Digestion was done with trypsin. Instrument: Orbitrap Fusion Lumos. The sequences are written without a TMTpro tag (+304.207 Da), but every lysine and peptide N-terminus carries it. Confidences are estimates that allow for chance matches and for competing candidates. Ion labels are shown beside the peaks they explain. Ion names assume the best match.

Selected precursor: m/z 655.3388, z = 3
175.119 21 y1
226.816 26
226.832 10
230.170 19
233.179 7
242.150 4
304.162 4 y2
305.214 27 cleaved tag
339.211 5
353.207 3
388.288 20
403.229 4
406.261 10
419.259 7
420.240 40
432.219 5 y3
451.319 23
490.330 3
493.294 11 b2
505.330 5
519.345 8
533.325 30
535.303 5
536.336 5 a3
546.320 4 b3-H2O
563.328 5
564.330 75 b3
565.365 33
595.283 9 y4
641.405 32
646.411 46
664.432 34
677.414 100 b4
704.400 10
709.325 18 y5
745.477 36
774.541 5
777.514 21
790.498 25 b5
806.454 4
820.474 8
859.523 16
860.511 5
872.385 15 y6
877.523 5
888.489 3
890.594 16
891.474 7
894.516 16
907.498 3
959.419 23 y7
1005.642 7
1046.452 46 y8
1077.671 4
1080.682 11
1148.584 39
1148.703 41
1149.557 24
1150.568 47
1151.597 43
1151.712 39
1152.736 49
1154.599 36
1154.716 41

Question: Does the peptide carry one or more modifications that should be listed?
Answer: No, there is none to report.

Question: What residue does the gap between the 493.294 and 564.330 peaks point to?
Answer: The two peaks differ by 71.036; this matches alanine (A), residue mass 71.037.

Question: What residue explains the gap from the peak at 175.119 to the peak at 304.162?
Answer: Measured gap 129.043 versus residue mass 129.043: a match to glutamate (E).

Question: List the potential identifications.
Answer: STALLQSSYNYQER
Certainty: 0.98

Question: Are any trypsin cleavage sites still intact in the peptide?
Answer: No, none.

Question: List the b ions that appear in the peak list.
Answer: b2, b3, b4 and b5.

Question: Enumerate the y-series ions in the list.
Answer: y1, y2, y3, y4, y5, y6, y7 and y8.

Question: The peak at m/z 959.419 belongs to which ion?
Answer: m/z 959.419 is labelled y7, which refers to the last 7 residues (SYNYQER), charge 1+.